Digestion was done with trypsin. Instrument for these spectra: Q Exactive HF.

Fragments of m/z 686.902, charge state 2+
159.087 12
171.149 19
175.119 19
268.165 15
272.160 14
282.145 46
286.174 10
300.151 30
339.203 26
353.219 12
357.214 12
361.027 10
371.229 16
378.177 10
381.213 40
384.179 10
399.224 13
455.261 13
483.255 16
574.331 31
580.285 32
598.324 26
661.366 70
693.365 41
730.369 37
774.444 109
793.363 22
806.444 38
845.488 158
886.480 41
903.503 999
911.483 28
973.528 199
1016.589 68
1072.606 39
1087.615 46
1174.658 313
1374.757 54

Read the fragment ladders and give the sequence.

The 2+ precursor at m/z 686.902 corresponds to a neutral mass of 1371.789 Da.

y ladder from the C-terminus, baseline water + proton = 19.018:
y1 175.119: +156.101 = R
y? 580.285: +405.166 = a gap (residues unknown)
y? 693.365: +113.080 = L/I
y? 806.444: +113.079 = L/I
y? 903.503: +97.059 = P
y? 1016.589: +113.086 = L/I
y? 1087.615: +71.026 = A
y? 1174.658: +87.043 = S
Gap between the last y ion and the whole peptide (MH+): 198.14 = perhaps V + V

b series from the N-terminal end, starting value H+ (1.007):
b? 286.174: +285.167 = possibly V + W
b? 357.214: +71.040 = A

Partial sequence: (198.14 Da)SALPLL(405.166 Da)R. I and L are not distinguished.

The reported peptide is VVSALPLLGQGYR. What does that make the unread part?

- VV: calculated 198.137, observed 198.14
- GQGY: calculated 405.165, observed 405.166
Its calculated mass is 1371.787 Da, and the precursor gives 1371.789.

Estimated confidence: confident, 99%
Fragment matches: 171.15 (a2), 175.12 (y1), 268.17 (b3-H2O), 272.16 (internal-SAL), 286.17 (b3), 339.20 (b4-H2O), 357.21 (b4), 371.23 (internal-VSAL), 378.18 (y3-NH3), 580.29 (y5), 693.37 (y6), 806.44 (y7), 886.48 (y8-NH3), 903.50 (y8), 1016.59 (y9), 1087.62 (y10), 1174.66 (y11)